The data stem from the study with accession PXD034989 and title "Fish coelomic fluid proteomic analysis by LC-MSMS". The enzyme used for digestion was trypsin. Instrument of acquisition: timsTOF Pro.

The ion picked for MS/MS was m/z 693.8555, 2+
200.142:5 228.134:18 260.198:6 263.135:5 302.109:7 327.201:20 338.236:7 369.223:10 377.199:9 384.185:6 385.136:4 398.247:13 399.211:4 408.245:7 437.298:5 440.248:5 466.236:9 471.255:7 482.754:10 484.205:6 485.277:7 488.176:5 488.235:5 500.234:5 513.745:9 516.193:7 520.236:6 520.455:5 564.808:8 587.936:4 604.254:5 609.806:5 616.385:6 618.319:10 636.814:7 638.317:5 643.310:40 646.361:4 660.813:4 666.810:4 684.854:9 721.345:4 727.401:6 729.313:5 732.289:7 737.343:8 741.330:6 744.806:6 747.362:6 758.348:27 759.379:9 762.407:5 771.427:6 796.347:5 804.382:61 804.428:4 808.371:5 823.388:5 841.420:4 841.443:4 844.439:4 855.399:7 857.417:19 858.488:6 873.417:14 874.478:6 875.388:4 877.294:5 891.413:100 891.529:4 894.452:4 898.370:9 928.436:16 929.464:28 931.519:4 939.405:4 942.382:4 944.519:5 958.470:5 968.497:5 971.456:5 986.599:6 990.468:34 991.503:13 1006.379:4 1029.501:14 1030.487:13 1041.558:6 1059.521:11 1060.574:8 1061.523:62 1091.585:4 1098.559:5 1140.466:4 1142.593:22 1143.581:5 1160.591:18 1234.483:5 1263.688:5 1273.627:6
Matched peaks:
758.348 → y7
1142.593 → y11
857.417 → y8
1029.501 → y10
684.854 → p-H2O^2
1273.627 → y12
384.185 → y3-NH3
968.497 → b10-H2O
Leading candidate: LMLTAVDGGQPER
Conf.: 99%
Could also be: none
Monoisotopic mass: 1385.6973 Da; Mass error: -0.6 ppm; Backbone bonds with an ion: 5 of 12; Measured neutral mass: 1385.696 Da
Probable co-eluting peptide: LNVAVSGEEINSR, 2+, precursor 694.36. Ions: b2 228.134, y5 618.319, y6 747.362, y10 1061.523, y11 1160.591